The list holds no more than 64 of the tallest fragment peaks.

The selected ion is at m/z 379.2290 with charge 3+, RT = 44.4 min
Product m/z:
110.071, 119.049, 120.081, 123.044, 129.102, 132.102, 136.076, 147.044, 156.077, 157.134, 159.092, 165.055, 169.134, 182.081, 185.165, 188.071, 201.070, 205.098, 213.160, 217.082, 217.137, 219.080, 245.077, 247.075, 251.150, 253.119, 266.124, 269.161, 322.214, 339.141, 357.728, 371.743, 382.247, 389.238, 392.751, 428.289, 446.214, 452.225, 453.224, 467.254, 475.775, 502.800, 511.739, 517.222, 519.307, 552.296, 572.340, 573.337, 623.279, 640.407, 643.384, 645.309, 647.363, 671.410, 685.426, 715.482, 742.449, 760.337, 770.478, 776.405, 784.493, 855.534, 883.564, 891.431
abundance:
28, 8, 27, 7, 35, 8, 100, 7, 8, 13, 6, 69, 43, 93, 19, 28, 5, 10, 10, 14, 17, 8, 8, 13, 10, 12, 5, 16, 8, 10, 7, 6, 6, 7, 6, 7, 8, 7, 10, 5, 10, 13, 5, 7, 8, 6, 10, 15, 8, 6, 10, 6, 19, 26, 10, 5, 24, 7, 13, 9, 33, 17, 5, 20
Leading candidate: KSKDIVLVAY
Estimated probability: 99%
Mods: none
Formula: C53H90N12O15
Monoisotopic mass: 1134.6649 Da
Mass error: +0.3 ppm
Explained intensity: 28%
Bonds covered: 5 of 9
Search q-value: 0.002
Measured neutral mass: 1134.665 Da
Marked peaks: 182.081 [y1]; 253.119 [y2]; 572.340 [b5]; 671.410 [b6]; 784.493 [b7]; 392.751 [b7++]; 883.564 [b8]; 136.076 [imm. Y]

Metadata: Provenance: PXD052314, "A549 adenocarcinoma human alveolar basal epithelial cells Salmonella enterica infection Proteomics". Species listed for the study: Escherichia coli and Homo sapiens. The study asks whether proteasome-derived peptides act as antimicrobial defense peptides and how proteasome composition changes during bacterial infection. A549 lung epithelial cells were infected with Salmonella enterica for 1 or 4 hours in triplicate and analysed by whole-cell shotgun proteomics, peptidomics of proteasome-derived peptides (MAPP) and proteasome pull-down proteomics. The sample: strain: A549; material: cells. A protease was not used on the sample before the peptides were measured. Instrument and fragmentation method: Orbitrap Exploris 480, HCD.